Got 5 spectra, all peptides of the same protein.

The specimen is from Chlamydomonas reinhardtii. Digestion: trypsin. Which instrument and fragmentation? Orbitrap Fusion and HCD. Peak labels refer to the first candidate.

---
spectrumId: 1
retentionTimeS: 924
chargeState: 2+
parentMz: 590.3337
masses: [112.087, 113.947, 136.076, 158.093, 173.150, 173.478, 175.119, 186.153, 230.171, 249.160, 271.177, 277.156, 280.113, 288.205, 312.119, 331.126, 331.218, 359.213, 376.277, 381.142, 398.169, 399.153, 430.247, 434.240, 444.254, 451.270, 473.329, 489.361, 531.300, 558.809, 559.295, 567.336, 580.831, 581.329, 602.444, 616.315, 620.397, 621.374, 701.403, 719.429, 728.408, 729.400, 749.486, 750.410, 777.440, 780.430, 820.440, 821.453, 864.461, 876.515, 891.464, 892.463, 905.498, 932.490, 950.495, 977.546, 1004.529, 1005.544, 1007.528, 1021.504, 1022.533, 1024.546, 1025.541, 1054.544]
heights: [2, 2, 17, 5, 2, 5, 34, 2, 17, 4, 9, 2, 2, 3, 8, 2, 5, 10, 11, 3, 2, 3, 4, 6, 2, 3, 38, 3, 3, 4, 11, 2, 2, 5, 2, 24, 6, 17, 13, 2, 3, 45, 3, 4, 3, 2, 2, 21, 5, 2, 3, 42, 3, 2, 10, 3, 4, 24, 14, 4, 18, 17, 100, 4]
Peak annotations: 175.119 y1; 288.205 y2; 451.270 y3; 621.374 y5; 750.410 y6; 821.453 y7; 359.213 b1; 430.247 b2; 559.295 b3; 616.315 b4; 729.400 b5; 892.463 b6; 1005.544 b7; 158.093 y1-NH3; 271.177 y2-NH3; 434.240 y3-NH3; 331.218 a1; 531.300 a3; 701.403 a5; 977.546 a7; 581.329 precursor-H2O^2; 249.160 internal-IY-CO; 277.156 internal-IY; 112.087 imm R-NH3; 136.076 imm Y; 230.171 intact tag
Candidate peptides:
1) (tmt)-EAEGIYIR [very high]

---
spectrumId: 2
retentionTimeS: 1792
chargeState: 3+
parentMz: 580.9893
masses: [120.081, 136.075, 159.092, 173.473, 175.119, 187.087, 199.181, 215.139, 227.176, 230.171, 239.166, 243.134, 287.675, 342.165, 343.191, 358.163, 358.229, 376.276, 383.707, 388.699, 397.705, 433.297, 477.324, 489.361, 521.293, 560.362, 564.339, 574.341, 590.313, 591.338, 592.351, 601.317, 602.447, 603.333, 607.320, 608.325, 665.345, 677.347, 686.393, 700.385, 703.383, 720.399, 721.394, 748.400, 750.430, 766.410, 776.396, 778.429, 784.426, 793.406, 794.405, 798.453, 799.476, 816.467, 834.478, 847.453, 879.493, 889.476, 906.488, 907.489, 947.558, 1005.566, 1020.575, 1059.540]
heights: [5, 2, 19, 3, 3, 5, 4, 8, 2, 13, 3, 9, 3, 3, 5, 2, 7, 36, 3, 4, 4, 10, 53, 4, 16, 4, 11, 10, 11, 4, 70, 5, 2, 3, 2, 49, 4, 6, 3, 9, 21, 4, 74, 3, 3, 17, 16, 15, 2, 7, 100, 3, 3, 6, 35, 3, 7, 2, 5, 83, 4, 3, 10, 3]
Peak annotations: 376.276 y1; 477.324 y2; 239.166 y2^2; 592.351 y3; 721.394 y4; 834.478 y5; 947.558 y6; 358.229 b1; 521.293 b2; 608.325 b3; 794.405 b4; 907.489 b5; 1020.575 b6; 574.341 y3-H2O; 287.675 y3-H2O^2; 703.383 y4-H2O; 816.467 y5-H2O; 590.313 b3-H2O; 776.396 b4-H2O; 889.476 b5-H2O; 766.410 a4; 879.493 a5; 199.181 internal-LL-CO; 215.139 internal-LE-CO; 227.176 internal-LL; 243.134 internal-LE; 358.163 internal-LED; 136.075 imm Y; 159.092 imm W; 230.171 intact tag
Candidate peptides:
1) (tmt)-QYSWLLEDTK(tmt) [very high]

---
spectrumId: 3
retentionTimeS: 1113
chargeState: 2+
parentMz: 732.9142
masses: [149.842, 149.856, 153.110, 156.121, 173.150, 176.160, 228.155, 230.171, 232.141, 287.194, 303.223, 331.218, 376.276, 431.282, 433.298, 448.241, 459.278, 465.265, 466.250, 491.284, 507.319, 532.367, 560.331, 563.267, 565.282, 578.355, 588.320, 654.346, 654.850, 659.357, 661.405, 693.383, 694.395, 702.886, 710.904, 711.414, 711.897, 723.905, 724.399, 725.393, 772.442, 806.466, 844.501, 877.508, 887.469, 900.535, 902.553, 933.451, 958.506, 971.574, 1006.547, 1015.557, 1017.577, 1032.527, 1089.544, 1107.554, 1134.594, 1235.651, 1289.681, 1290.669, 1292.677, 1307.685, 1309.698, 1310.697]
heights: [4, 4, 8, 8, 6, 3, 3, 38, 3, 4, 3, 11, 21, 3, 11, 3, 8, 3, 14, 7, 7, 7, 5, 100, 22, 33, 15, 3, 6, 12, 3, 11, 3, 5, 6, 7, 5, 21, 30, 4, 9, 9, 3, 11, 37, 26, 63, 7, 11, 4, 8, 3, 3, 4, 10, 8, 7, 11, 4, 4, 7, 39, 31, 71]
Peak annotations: 376.276 y1; 507.319 y2; 578.355 y3; 693.383 y4; 806.466 y5; 877.508 y6; 1006.547 y7; 331.218 b1; 459.278 b2; 588.320 b3; 659.357 b4; 772.442 b5; 887.469 b6; 958.506 b7; 1089.544 b8; 303.223 a1; 431.282 a2; 560.331 a3; 723.905 precursor-H2O^2; 724.399 precursor-NH3^2; 230.171 intact tag
Candidate peptides:
1) (tmt)-TQEALDAMK(tmt) [very high]

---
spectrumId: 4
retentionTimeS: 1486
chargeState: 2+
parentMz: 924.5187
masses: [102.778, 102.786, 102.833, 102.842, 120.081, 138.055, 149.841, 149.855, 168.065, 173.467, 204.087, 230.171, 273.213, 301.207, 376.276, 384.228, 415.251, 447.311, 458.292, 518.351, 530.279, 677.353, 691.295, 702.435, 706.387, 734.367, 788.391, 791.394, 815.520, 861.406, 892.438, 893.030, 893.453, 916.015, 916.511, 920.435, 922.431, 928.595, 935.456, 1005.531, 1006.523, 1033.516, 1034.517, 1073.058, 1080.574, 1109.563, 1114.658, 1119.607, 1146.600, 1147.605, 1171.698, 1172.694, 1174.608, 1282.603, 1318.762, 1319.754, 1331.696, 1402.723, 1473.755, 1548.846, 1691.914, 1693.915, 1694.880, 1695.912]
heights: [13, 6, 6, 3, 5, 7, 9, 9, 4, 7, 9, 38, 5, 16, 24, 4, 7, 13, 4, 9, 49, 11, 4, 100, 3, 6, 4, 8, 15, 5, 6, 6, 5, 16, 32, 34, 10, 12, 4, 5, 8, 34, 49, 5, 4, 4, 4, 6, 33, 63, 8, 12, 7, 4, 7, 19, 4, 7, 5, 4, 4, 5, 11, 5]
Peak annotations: 376.276 y1; 447.311 y2; 518.351 y3; 702.435 y5; 815.520 y6; 928.595 y7; 1114.658 y9; 1171.698 y10; 1318.762 y11; 301.207 b1; 415.251 b2; 530.279 b3; 677.353 b4; 734.367 b5; 791.394 b6; 920.435 b7; 1033.516 b8; 1146.600 b9; 273.213 a1; 892.438 a7; 916.015 precursor-NH3^2; 120.081 imm F; 230.171 intact tag; 916.511 precursor-NH3^2 13C
Candidate peptides:
1) (tmt)-ANDFGGEIIPSAAK(tmt) [very high]

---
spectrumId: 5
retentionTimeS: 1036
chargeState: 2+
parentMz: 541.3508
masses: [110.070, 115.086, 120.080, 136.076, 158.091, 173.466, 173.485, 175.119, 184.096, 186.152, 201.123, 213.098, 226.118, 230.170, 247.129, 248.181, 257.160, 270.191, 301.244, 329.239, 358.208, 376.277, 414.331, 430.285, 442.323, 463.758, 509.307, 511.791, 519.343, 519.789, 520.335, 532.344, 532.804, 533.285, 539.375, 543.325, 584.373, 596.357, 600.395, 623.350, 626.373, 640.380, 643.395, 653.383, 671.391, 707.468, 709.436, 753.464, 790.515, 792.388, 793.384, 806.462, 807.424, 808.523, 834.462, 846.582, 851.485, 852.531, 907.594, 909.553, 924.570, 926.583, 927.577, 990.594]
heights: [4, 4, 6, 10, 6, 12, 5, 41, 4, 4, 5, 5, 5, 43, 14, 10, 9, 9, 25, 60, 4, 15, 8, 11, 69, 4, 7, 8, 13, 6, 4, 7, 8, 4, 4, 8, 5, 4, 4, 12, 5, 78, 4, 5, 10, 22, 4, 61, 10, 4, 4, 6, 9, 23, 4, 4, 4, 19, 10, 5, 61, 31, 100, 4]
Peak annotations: 175.119 y1; 543.325 y5; 640.380 y6; 753.464 y7; 329.239 b1; 442.323 b2; 539.375 b3; 707.468 b5; 808.523 b6; 907.594 b7; 158.091 y1-NH3; 257.160 y2-NH3; 358.208 y3-NH3; 623.350 y6-NH3; 790.515 b6-H2O; 301.244 a1; 414.331 a2; 532.344 precursor-H2O^2; 201.123 internal-TV; 230.170 intact tag
Candidate peptides:
1) (tmt)-VLPPATVR [very high]

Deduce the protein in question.
Glucose-1-phosphate adenylyltransferase (CHLRE_13g567950v5, A0A2K3CZF3).

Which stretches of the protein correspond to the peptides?
QYSWLLEDTK (185-194), TQEALDAMK (263-271), ANDFGGEIIPSAAK (314-327), VLPPATVR (378-385), EAEGIYIR (487-494).

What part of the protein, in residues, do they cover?
Coverage: 49 of 512 residues, 10%.